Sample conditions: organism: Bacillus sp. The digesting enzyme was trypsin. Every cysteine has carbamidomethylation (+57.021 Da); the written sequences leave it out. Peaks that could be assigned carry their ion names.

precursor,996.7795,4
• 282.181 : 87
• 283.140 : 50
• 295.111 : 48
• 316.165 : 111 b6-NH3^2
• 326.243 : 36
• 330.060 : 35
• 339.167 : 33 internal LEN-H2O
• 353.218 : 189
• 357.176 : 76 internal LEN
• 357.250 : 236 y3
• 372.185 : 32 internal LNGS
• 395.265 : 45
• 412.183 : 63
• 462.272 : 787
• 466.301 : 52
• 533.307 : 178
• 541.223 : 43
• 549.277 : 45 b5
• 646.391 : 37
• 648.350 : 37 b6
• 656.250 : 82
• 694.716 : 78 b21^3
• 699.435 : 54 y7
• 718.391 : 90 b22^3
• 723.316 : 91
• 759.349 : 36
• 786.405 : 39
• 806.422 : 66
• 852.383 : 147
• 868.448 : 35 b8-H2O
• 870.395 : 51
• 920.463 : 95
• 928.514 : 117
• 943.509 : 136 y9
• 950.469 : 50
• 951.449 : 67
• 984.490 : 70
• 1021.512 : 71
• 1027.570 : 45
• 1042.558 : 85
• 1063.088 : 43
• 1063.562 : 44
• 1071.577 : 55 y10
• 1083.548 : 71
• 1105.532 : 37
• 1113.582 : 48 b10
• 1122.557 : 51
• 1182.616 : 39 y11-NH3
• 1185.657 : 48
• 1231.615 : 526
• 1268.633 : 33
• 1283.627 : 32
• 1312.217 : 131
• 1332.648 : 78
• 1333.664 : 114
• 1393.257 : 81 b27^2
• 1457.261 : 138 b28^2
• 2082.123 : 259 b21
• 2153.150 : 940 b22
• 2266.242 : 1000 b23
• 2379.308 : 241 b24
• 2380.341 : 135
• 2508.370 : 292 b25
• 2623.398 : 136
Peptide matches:
* GKPEHVHTLNGSGLAVGRTVAAILENYQQEDGSVVIPK (90%)
Modifications: none
Molecular formula: C174H283N51O56
Calculated monoisotopic mass: 3983.0865 Da
Intensity explained: 49%
Bonds covered: 13 of 37
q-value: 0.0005
Precursor neutral mass: 3983.089 Da
Residues the ladder does not order: G1-H5, H7-N10, G11-A21, N26-Y27, E30-D31, G32-V35, I36-K38